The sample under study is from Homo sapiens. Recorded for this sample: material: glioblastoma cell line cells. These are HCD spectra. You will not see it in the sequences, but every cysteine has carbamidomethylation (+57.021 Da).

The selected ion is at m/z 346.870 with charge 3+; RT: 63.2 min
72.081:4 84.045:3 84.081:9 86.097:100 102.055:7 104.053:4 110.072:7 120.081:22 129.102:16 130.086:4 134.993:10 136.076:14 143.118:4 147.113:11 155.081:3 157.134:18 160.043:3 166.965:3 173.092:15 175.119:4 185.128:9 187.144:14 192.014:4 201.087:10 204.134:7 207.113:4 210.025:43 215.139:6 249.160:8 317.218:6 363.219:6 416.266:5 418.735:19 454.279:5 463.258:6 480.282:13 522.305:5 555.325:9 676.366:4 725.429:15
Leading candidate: LAQ(deam)GLTHLGK, 99%
Share of listed intensity explained: 63%
Protein: 26S proteasome non-ATPase regulatory subunit 2 (PSMD2, Q13200)
Residues: 764-773
Measured neutral mass: 1037.588 Da
Residues whose order the peaks leave open: G4-L5
Matched peaks: 86.097: immonium L/I | 418.735: y8-H2O^2 | 157.134: a2 | 129.102: y1-H2O | 725.429: y7 | 173.092: internal AQ(deam)-CO | 187.144: internal LT-CO | 147.113: y1 | 201.087: internal AQ(deam) | 84.081: immonium K-NH3 | 185.128: b2 | 555.325: y5 | 204.134: y2 | 110.072: immonium H | 317.218: y3 | 363.219: y7^2 | 215.139: internal LT | 463.258: y9^2 | 454.279: y4 | 130.086: y1-NH3